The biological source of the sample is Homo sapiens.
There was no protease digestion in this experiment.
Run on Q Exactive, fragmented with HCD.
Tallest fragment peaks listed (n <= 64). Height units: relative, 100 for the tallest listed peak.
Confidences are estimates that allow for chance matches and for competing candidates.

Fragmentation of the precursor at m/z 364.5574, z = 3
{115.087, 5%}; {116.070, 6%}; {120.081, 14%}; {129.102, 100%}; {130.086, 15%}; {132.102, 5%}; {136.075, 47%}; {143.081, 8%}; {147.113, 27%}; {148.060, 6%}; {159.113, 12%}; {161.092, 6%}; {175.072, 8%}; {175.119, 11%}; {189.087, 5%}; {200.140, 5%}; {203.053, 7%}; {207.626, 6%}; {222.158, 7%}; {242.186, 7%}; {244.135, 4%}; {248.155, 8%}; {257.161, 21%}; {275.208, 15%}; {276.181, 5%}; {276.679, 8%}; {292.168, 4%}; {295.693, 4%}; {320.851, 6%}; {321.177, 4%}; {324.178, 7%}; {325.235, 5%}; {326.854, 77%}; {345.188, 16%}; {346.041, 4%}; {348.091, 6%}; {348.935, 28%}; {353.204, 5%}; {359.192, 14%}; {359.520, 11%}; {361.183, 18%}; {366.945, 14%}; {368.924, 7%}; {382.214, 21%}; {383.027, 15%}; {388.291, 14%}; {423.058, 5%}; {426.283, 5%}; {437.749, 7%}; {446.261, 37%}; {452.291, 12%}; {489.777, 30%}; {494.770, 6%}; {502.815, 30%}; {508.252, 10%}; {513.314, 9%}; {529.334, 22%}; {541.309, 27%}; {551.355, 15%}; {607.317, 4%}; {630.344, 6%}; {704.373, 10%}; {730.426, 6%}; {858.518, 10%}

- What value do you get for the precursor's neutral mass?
  Computed: 1090.650 Da. Method: (m/z − 1.00728) × 3.

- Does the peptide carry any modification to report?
  No, nothing to report.

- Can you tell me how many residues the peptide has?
  9 residues long.

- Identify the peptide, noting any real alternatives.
  STRPVYLKK
Estimated confidence: 99%

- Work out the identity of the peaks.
  y(1)-H2O (129.102), y(1)-NH3 (130.086), Y immonium (136.075), y(1) (147.113), a(2) (161.092), b(2) (189.087), y(2) (275.208), y(4)++ (276.181), b(3) (345.188), y(3) (388.291), y(7)++ (452.291), y(8)++ (502.815), a(5) (513.314), b(5) (541.309), y(4) (551.355), b(6) (704.373)